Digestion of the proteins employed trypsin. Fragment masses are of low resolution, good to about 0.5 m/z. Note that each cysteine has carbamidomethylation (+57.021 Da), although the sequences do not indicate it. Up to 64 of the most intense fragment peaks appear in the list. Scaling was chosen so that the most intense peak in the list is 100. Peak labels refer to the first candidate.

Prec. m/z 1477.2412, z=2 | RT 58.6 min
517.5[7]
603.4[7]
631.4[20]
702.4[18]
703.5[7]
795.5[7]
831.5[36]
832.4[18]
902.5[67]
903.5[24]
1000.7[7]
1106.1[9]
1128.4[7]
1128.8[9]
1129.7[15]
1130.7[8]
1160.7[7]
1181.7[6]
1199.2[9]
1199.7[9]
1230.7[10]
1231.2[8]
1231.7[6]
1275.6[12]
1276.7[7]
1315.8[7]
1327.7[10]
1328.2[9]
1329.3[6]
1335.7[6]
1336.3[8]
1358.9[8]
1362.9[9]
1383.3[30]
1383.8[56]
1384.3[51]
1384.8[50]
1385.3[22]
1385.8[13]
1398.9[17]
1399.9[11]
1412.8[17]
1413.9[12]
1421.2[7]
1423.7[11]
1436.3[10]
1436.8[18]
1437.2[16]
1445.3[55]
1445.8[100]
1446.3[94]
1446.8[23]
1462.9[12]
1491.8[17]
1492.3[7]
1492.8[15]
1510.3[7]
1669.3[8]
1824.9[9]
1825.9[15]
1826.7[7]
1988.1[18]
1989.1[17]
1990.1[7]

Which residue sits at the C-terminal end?
K, that is, lysine.

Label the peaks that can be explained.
{"517.5": "y5", "1000.7": "y9", "1129.7": "y10", "1315.8": "y12", "1462.9": "y13", "1825.9": "y16", "1230.7": "y22^2", "1335.7": "y24^2", "631.4": "b6", "702.4": "b7", "831.5": "b8", "902.5": "b9", "1128.8": "b11", "1275.6": "b12", "1491.8": "b14", "1824.9": "b17", "1106.1": "b20^2", "1445.8": "y13-NH3", "1412.8": "y26-H2O^2", "603.4": "a6", "703.5": "b7 isotope", "832.4": "b8 isotope", "903.5": "b9 isotope", "1130.7": "y10 isotope", "1276.7": "b12 isotope", "1826.7": "y16 isotope"}

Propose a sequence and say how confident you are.
(pyro)-QTAPIHAEAPEFTDM(ox)SVEQEILVTGIK [secure, 99%]

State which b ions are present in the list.
b6, b7, b8, b9, b11, b12, b14, b17 and b20.

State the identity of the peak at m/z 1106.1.
m/z 1106.1 = b20^2; the first 20 residues (QTAPIHAEAPEFTDMSVEQE), charge 2+.